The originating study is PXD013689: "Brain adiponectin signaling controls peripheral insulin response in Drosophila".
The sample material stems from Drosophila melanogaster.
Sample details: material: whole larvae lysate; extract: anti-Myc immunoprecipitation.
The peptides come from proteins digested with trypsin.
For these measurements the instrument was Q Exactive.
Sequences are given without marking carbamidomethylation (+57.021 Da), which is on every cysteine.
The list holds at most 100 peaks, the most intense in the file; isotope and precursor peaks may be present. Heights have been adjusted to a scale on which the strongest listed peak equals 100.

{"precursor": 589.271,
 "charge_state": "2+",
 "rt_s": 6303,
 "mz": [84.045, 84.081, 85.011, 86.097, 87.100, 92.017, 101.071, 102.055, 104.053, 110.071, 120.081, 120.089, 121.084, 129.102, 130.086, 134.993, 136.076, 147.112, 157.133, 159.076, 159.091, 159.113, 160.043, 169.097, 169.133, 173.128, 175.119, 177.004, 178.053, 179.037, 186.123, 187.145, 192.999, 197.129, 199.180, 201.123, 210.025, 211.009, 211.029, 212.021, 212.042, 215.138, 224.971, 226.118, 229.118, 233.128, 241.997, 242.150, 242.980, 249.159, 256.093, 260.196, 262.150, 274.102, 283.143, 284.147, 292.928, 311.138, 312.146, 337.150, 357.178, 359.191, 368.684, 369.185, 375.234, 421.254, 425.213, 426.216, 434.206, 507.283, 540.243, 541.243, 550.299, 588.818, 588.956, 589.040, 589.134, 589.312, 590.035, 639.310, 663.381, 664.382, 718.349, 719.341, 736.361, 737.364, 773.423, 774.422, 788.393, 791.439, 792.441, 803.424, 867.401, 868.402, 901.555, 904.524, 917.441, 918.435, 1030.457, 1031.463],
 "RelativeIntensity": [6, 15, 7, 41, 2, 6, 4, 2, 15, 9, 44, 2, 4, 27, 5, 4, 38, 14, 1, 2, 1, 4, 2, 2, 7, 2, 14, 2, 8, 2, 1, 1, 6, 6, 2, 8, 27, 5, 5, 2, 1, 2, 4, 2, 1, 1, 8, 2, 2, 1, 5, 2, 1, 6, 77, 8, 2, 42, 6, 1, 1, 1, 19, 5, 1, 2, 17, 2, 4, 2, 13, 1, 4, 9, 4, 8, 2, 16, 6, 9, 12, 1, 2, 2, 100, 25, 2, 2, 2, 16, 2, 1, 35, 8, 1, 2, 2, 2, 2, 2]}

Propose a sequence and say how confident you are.
FYMPVDYSR
Certainty: 0.99

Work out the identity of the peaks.
- y1, 175.119
- y2, 262.150
- y3, 425.213
- y4, 540.243
- y5, 639.310
- y6, 736.361
- y6(2+), 368.684
- y7, 867.401
- y7(2+), 434.206
- y8, 1030.457
- b2, 311.138
- y6-18, 718.349
- y6-17, 719.341
- a2, 283.143
- int PV-28, 169.133
- int PV, 197.129
- Imm-M, 104.053
- Imm-F, 120.081
- Imm-Y, 136.076
- Imm-F isotope, 121.084
- a2 isotope, 284.147
- y6(2+) isotope, 369.185
- y3 isotope, 426.216
- y4 isotope, 541.243
- y6 isotope, 737.364
- y7 isotope, 868.402
- y8 isotope, 1031.463

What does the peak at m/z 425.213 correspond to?
The peak at m/z 425.213 comes from y3, that is, the last 3 residues (YSR), charge 1+.

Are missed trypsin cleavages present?
No site was missed.

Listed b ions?
b2.

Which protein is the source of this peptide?
Larval serum protein 1 alpha chain (Lsp1alpha, P11995), residues 295 to 303.